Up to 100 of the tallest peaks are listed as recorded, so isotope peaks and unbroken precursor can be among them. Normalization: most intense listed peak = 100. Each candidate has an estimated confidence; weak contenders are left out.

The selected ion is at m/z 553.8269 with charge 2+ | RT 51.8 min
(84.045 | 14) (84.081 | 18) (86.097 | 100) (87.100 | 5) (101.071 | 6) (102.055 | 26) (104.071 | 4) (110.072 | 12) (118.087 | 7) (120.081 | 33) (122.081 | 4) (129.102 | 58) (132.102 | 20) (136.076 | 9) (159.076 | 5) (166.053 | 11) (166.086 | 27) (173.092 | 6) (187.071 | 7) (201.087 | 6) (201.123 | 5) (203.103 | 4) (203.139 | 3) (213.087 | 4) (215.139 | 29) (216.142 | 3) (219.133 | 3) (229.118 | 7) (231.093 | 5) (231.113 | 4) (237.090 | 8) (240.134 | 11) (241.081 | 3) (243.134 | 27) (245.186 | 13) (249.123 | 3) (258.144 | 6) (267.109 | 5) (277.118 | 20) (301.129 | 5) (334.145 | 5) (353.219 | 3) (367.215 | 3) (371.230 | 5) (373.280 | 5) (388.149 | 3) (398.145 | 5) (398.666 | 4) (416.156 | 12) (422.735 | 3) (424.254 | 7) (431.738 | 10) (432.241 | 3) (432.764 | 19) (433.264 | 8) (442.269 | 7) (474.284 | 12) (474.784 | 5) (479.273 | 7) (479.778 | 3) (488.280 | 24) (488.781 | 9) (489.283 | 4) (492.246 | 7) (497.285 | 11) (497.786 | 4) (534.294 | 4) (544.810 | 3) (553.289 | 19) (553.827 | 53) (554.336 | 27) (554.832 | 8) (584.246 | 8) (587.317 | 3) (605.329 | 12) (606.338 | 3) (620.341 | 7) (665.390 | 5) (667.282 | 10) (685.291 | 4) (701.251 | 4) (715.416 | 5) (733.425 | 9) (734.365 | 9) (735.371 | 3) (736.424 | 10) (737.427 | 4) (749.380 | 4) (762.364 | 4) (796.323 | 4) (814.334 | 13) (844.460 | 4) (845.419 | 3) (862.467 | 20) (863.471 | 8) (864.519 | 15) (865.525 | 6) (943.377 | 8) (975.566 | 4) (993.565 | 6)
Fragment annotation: 84.045: immonium E-H2O; 84.081: immonium K-NH3; 86.097: immonium L/I; 87.100: immonium L/I iso1; 102.055: immonium E; 132.102: y1; 136.076: immonium Y; 215.139: a2; 216.142: a2 iso1; 240.134: int EK-H2O; 243.134: b2; 245.186: y2; 258.144: int EK; 353.219: b3-H2O; 371.230: b3; 373.280: y3; 422.735: b7-H2O(2+); 424.254: b4-H2O; 431.738: b7(2+); 432.241: b7(2+) iso1; 432.764: y7(2+); 433.264: y7(2+) iso1; 442.269: b4; 479.273: b8-H2O(2+); 479.778: b8-H2O(2+) iso1; 488.280: b8(2+); 488.781: b8(2+) iso1; 489.283: b8(2+) iso2; 492.246: int EKAY; 497.285: y8(2+); 497.786: y8(2+) iso1; 534.294: int YEKI; 553.827: precursor(2+); 587.317: b5-H2O; 605.329: b5; 606.338: b5 iso1; 665.390: y5; 736.424: y6; 737.427: y6 iso1; 844.460: b7-H2O; 862.467: b7; 863.471: b7 iso1; 864.519: y7; 865.525: y7 iso1; 993.565: y8
Candidate: IEKAYEKIL
Match confidence: 99%
Other candidates: none close
Mods: none
Matched intensity: 55%
Protein: 26S proteasome non-ATPase regulatory subunit 8 (PSMD8, P48556)
Organism: Homo sapiens
Neutral mass: 1105.639 Da
Order not fixed by the main ion series: none

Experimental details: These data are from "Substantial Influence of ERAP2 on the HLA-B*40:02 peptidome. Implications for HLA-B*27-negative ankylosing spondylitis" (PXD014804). This one is from Homo sapiens. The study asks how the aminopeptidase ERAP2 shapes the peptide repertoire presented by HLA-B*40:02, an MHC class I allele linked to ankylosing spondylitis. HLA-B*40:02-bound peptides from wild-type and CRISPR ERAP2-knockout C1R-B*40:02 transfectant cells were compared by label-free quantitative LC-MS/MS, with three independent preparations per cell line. Experimental condition: strain: HMy2.C1R transfected with HLA-B*40:02; material: B lymphoblastoid cells; extract: HLA class I-bound peptides (W6/32 immunoaffinity, acid elution). Take into account that no protease digestion was applied to these peptides. MS2 spectra: HCD, acquired on Q Exactive.